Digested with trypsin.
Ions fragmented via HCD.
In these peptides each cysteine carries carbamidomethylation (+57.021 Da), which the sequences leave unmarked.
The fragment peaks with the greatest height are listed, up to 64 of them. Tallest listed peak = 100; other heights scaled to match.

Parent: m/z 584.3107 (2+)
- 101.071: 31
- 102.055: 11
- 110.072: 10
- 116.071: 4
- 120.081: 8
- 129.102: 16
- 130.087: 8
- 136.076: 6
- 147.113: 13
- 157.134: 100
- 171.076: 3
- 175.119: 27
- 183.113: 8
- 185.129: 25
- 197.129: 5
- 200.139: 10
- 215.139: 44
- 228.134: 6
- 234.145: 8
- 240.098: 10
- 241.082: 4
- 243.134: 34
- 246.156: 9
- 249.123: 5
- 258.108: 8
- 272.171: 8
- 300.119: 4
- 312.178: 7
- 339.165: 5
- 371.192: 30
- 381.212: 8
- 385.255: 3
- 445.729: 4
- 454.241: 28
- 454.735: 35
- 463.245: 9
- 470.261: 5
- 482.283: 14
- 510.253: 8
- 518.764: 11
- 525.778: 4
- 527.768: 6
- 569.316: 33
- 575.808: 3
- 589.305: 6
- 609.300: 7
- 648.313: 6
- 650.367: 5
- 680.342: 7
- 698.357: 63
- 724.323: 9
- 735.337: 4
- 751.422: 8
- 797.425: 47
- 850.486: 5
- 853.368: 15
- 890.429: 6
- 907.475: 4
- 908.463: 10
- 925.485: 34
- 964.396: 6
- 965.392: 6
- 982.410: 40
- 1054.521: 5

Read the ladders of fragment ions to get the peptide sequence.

With m/z 584.3107 and charge 2+, the precursor has a neutral mass of 1166.607 Da.

y series from the C-terminal end, starting value H2O + H+ (19.018):
y1 175.119: +156.101 = R
y2 312.178: +137.059 = H
y4 482.283: +170.105 = a mass that would fit A + V, or G + L/I
y5 569.316: +87.033 = S
y6 698.357: +129.041 = E
y7 797.425: +99.068 = V
y8 925.485: +128.060 = Q
y9 1054.521: +129.036 = E
Beyond the last y ion, up to the whole peptide (MH+): 113.09 = L/I

b series, reading in from the N-terminus, initial value a proton (1.007):
b2 243.134: +242.127 = a mass that would fit E + L/I, or K + N
b3 371.192: +128.058 = Q
b4 470.261: +99.069 = V

Reading, N- to C-terminus: LEQVES[170.105 Da]HR (unresolved stretches are given as masses). Any L could be I.

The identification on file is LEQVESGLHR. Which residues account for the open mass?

170.105 = GL (calculated 170.106)
Its calculated mass is 1166.604 Da, and the precursor gives 1166.607.

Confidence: confident, 99%
Identified fragments:
y6	698.357
y7	797.425
a2	215.139
y8-NH3++	454.735
y8	925.485
b2	243.134
y5	569.316
Q immonium	101.071
b3	371.192
y8-H2O++	454.241
y1	175.119
y4	482.283
y9-H2O++	518.764
E immonium	102.055
int(QV-CO)	200.139
y8-NH3	908.463
H immonium	110.072
int(EQ-H2O)	240.098
y8++	463.245
int(EQ)	258.108
y2	312.178
y6-H2O	680.342
y9++	527.768
int(QV)	228.134
b4	470.261
y9	1054.521
y8-H2O	907.475